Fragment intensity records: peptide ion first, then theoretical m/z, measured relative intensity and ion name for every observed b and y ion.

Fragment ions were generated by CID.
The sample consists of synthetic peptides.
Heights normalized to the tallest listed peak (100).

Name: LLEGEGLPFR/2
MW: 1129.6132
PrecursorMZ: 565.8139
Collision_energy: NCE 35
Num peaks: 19
175.1190 2 y1
227.1754 27 b2
322.1874 2 y2
356.2180 12 b3
413.2395 5 b4
419.2401 100 y3
452.7298 16 y8^2
509.2718 7 y9^2
532.3242 9 y4
542.2820 22 b5
589.3456 44 y5
599.3035 5 b6
712.3876 47 b7
718.3882 8 y6
775.4097 43 y7
809.4404 2 b8
904.4523 76 y8
956.5088 3 b9
1017.5364 2 y9

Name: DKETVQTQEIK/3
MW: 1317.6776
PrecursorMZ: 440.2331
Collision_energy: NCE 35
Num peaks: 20
147.1128 3 y1
244.1292 7 b2
260.1969 13 y2
287.1476 10 b5^2
309.6765 7 y5^2
351.1768 23 b6^2
373.7058 27 y6^2
389.2395 3 y3
401.7007 3 b7^2
423.2400 33 y7^2
465.7300 7 b8^2
473.7638 3 y8^2
474.2195 20 b4
517.2980 10 y4
530.2513 10 b9^2
538.2852 100 y9^2
573.2878 27 b5
586.7933 10 b10^2
618.3457 20 y5
746.4043 13 y6

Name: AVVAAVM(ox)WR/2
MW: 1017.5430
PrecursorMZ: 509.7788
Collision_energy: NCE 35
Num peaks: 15
171.1128 12 b2
175.1190 5 y1
270.1812 23 b3
339.6732 1 y5^2
341.2183 23 b4
361.1983 27 y2
412.2554 47 b5
424.7260 100 y7^2
474.2602 2 y8^2
607.3021 53 y4
658.3593 20 b7
678.3392 44 y5
749.3763 50 y6
844.4386 7 b8
848.4447 24 y7

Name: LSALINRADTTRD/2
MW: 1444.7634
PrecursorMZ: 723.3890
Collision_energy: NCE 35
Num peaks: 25
272.1605 4 b3
290.1459 1 y2
385.2445 3 b4
391.1936 3 y3
417.7068 1 y7^2
474.7283 4 y8^2
492.2412 72 y4
498.3286 2 b5
531.2703 3 y9^2
578.8196 1 b11^2
587.8124 5 y10^2
607.2682 9 y5
612.3715 3 b6
623.3309 6 y11^2
656.8702 81 b12^2
666.8469 41 y12^2
678.3053 19 y6
768.4727 4 b7
839.5098 6 b8
948.4493 1 y8
954.5367 100 b9
1055.5844 5 b10
1061.5334 1 y9
1156.6321 3 b11
1174.6174 3 y10